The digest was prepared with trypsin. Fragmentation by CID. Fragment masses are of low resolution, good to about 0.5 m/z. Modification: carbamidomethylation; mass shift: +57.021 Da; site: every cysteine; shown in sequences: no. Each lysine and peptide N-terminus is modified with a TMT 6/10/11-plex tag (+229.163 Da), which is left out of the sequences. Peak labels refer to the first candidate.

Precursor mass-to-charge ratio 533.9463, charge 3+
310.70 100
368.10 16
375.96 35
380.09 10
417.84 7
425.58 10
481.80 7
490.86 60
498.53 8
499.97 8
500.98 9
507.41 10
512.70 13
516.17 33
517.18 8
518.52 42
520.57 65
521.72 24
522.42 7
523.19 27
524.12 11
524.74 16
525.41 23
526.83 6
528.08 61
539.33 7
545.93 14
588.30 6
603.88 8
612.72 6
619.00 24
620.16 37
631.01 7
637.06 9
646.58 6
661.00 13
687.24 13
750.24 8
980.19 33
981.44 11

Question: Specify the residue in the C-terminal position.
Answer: Lysine (K).

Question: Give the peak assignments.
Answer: 528.08 (p-H2O+++), 620.16 (y3), 375.96 (y1), 980.19 (b8), 523.19 (y2), 619.00 (b5), 368.10 (y4++), 524.12 (y2 13C), 981.44 (y6), 425.58 (y5++), 750.24 (b6), 539.33 (b9++), 526.83 (y7++), 612.72 (b10++)

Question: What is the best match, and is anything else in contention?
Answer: GGFGAMDDPFK [high, 99%]

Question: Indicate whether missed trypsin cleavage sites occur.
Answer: No, none.